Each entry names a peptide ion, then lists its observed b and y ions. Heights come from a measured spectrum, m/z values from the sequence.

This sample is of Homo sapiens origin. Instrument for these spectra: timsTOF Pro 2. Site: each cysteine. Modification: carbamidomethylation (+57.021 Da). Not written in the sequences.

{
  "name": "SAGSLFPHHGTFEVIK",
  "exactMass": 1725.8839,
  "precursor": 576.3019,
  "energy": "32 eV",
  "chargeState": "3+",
  "mzs": [216.098, 260.197, 303.130, 359.265, 416.214, 465.756, 488.308, 534.285, 563.282, 582.812, 635.376, 656.346, 712.888, 736.424, 756.404, 784.915, 793.445, 797.394, 820.433, 930.504, 934.453, 1067.563, 1164.616],
  "intensities": [27, 42, 14, 15, 14, 42, 28, 32, 11, 83, 12, 27, 17, 15, 23, 100, 30, 6, 23, 24, 15, 17, 23],
  "annotation": ["b3", "y2", "b4", "y3", "b5", "y8^2", "y4", "y9^2", "b6", "y10^2", "y5", "y11^2", "y12^2", "y6", "y13^2", "y14^2", "y7", "b8", "y15^2", "y8", "b9", "y9", "y10"]
}

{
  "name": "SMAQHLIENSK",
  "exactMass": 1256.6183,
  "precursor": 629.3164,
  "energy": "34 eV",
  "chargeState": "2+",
  "mzs": [219.080, 234.145, 290.117, 348.188, 418.175, 477.230, 555.234, 590.314, 668.318, 703.398, 781.403, 840.457, 910.445, 968.516],
  "intensities": [63, 40, 78, 46, 62, 100, 76, 38, 36, 16, 35, 54, 44, 17],
  "annotation": ["b2", "y2", "b3", "y3", "b4", "y4", "b5", "y5", "b6", "y6", "b7", "y7", "b8", "y8"]
}

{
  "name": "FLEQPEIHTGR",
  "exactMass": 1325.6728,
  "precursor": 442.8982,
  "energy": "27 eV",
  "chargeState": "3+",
  "mzs": [292.169, 333.188, 405.217, 470.247, 583.331, 712.374, 809.426],
  "intensities": [100, 57, 35, 11, 28, 15, 57],
  "annotation": ["y5^2", "y3", "y7^2", "y4", "y5", "y6", "y7"]
}

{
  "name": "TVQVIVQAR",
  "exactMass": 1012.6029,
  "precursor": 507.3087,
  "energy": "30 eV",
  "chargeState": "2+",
  "mzs": [329.182, 374.215, 473.283, 586.367, 685.436, 813.494],
  "intensities": [28, 30, 37, 13, 100, 28],
  "annotation": ["b3", "y3", "y4", "y5", "y6", "y7"]
}

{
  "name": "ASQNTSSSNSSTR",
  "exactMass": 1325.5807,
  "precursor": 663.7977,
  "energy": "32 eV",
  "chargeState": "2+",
  "mzs": [276.167, 401.178, 450.231, 502.226, 651.306, 738.338, 825.370, 926.417],
  "intensities": [67, 75, 94, 100, 58, 61, 33, 31],
  "annotation": ["y2", "b4", "y4", "b5", "y6", "y7", "y8", "y9"]
}

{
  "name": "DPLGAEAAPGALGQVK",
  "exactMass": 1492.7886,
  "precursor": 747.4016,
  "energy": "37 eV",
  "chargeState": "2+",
  "mzs": [213.087, 246.181, 326.171, 374.240, 383.193, 431.261, 454.230, 544.345, 583.272, 615.382, 654.309, 672.404, 725.346, 769.457, 822.399, 840.494, 911.531, 1040.573, 1111.611, 1120.563, 1168.632, 1281.716],
  "intensities": [33, 58, 41, 14, 38, 28, 69, 38, 35, 14, 51, 23, 51, 100, 13, 49, 28, 33, 6, 6, 20, 21],
  "annotation": ["b2", "y2", "b3", "y3", "b4", "y4", "b5", "y5", "b6", "y6", "b7", "y7", "b8", "y8", "b9", "y9", "y10", "y11", "y12", "b13", "y13", "y14"]
}